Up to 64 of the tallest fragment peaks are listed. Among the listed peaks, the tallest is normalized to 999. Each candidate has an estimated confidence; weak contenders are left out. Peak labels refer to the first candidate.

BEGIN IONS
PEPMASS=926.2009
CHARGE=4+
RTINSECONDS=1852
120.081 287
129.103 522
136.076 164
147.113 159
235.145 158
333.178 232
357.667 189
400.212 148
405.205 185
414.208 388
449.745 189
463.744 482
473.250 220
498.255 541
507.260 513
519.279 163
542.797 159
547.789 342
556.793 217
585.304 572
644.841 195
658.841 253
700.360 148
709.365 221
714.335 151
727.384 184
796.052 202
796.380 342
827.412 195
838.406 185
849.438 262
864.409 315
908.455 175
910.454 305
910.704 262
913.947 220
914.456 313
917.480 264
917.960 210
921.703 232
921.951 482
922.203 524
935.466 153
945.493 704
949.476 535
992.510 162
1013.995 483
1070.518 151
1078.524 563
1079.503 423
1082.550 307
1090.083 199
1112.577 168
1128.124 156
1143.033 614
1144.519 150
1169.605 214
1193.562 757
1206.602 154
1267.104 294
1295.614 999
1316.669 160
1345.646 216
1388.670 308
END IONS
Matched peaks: 147.113 = y1 +K, 333.178 = y3 +GE, 519.279 = y5 +SV, 945.493 = y9, 473.250 = y9++, 1082.550 = y10 +H, 849.438 = y15++, 913.947 = y16++ +E, 949.476 = y17++ +A, 1013.995 = y18++ +E, 1078.524 = y19++ +E, 1143.033 = y20++ +E, 1193.562 = y21++ +T, 796.052 = y21+++, 1267.104 = y22++ +F, 1295.614 = y23++ +G, 1388.670 = y25++ +SV, 714.335 = b6, 357.667 = b6++, 827.412 = b7 +L, 414.208 = b7++, 463.744 = b8++ +V, 507.260 = b9++ +S, 1112.577 = b10 +V, 556.793 = b10++, 1169.605 = b11 +G, 585.304 = b11++, 1316.669 = b12 +F, 658.841 = b12++, 709.365 = b13++ +T, 838.406 = b15++ +EE, 129.103 = y1-H2O, 405.205 = b7-H2O++, 498.255 = b9-H2O++, 547.789 = b10-H2O++, 700.360 = b13-H2O++, 921.703 = precursor-H2O++++, 921.951 = precursor-NH3++++, 120.081 = imm. F, 796.380 = y21+++ 13C, 914.456 = y16++ 13C, 922.203 = precursor-NH3++++ 13C
Proposed peptide: M[+15.9949]KAEHTLVSVGFTEEEAENMLEKHPSELSVGEK
Posterior probability: 99%
Modified residues: oxidation on M1; Molecular formula: C158H253N41O57S2; Calculated monoisotopic mass: 3700.7600 Da; Backbone bonds with an ion: 18 of 32; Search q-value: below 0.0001; Organism: Methanococcus maripaludis; Neutral mass: 3700.774 Da; Stretches of unproven order: M1-T6, N19-K23, P25-L28, S29-V30, G31-E32

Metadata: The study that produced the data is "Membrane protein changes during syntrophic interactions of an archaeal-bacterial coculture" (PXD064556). Species in the dataset: Nitratidesulfovibrio vulgaris str. Hildenborough and Methanococcus maripaludis S2. Experimental condition: treatment: monoculture; material: whole cells; medium: CCMA medium, anaerobic, 37 °C; time: stationary phase. The protease used was trypsin. Run on Orbitrap Exploris 480, fragmented with HCD.